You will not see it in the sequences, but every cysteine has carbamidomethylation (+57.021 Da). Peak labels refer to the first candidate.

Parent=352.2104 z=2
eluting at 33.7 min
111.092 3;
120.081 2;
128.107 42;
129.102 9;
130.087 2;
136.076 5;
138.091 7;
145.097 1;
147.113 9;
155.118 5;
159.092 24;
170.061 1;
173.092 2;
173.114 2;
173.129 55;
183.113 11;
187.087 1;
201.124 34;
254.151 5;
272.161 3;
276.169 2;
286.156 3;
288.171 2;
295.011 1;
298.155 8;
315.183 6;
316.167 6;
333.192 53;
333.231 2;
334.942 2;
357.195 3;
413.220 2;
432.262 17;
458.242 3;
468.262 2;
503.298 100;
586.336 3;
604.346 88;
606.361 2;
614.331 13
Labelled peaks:
503.30	y4
604.35	y5
173.13	a2
333.19	y2
201.12	b2
159.09	immonium W
432.26	y3
183.11	b2-H2O
147.11	y1
129.10	y1-H2O
315.18	y2-H2O
316.17	y2-NH3
254.15	b3-H2O
586.34	y5-H2O
286.16	int VW
272.16	b3
458.24	int TAVW
357.20	int AVW
130.09	y1-NH3
173.09	int TA
145.10	int TA-CO
Leading candidate: VTAVWK (prob. 0.99)
Chemical formula: C34H54N8O8; Theoretical neutral mass: 702.4065 Da; Protein: Gem-associated protein 5 (GEMIN5, Q8TEQ6); Protein positions: 1160-1165

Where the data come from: Organism of origin: Homo sapiens. The protease here was trypsin. Precursors were fragmented using HCD.